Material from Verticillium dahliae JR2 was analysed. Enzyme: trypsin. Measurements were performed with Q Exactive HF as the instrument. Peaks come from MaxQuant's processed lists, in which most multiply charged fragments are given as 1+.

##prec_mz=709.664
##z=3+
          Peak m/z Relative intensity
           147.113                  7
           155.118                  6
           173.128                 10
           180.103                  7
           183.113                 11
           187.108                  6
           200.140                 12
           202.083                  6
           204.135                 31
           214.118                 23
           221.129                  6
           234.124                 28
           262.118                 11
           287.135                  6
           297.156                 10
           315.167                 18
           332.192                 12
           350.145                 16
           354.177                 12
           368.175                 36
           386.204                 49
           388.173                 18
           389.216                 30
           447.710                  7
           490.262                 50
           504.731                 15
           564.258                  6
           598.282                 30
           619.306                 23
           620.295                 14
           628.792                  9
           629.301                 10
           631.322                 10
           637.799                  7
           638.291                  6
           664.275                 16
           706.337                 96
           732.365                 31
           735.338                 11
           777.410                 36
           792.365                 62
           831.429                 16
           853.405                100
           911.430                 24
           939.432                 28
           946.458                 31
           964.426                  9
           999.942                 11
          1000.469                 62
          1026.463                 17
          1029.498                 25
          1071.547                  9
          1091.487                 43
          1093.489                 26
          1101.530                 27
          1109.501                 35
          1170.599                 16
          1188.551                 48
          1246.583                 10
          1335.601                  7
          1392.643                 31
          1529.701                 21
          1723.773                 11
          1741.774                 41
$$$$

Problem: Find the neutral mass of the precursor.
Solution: With 1.00728 as the proton mass, (m/z − 1.00728) × 3 = 2125.970 Da.

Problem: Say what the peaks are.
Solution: 147.113 y1, 183.113 b2-17, 187.108 y2-17, 200.140 b2, 204.135 y2, 287.135 internal TGQ, 315.167 y3-17, 332.192 y3, 350.145 internal PDH, 368.175 b7^2, 386.204 b4, 388.173 b8-17^2, 389.216 y4, 490.262 y5, 504.731 b10-18^2, 564.258 b11^2, 598.282 b6, 619.306 y6, 628.792 b12-18^2, 637.799 b12^2, 706.337 y7, 735.338 b7, 792.365 b8, 853.405 y8, 939.432 b9, 964.426 y18^2, 999.942 y19^2, 1000.469 y9, 1026.463 b10, 1101.530 y10, 1109.501 b11-18, 1188.551 y11, 1392.643 y13, 1529.701 y14, 1723.773 y16-18, 1741.774 y16

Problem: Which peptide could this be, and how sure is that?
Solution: KAADPDHGFSTFFSETGQGK
Est. probability: 0.99